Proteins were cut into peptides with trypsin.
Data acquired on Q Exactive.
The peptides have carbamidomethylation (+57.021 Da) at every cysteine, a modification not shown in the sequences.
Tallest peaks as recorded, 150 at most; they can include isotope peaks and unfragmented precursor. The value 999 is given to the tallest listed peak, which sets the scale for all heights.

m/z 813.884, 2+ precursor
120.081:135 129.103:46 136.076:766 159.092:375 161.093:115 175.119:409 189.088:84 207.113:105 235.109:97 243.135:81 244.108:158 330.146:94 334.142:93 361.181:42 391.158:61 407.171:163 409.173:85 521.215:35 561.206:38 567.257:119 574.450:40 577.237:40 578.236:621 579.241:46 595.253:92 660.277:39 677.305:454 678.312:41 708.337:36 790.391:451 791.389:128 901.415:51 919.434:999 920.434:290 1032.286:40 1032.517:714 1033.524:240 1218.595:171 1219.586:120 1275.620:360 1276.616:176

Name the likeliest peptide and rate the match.
TSYGWIEIVGCADR (confidence 99%)

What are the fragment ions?
- 919.43: y8
- 136.08: imm. Y
- 1032.52: y9
- 578.24: y5
- 677.31: y6
- 790.39: y7
- 175.12: y1
- 159.09: imm. W
- 1275.62: y11
- 920.43: y8 isotope
- 1033.52: y9 isotope
- 1276.62: y11 isotope
- 1218.60: y10
- 407.17: internal YGW
- 244.11: internal GW
- 791.39: y7 isotope
- 567.26: a5
- 161.09: a2
- 334.14: b3-H2O
- 595.25: b5
- 409.17: b4
- 189.09: b2
- 243.14: internal IE
- 391.16: b4-H2O
- 901.42: y8-H2O
- 579.24: y5 isotope
- 361.18: y3
- 678.31: y6 isotope
- 577.24: b5-H2O
- 660.28: y6-NH3
- 561.21: y5-NH3
- 708.34: b6
- 521.22: y4

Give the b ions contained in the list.
b2, b4, b5 and b6.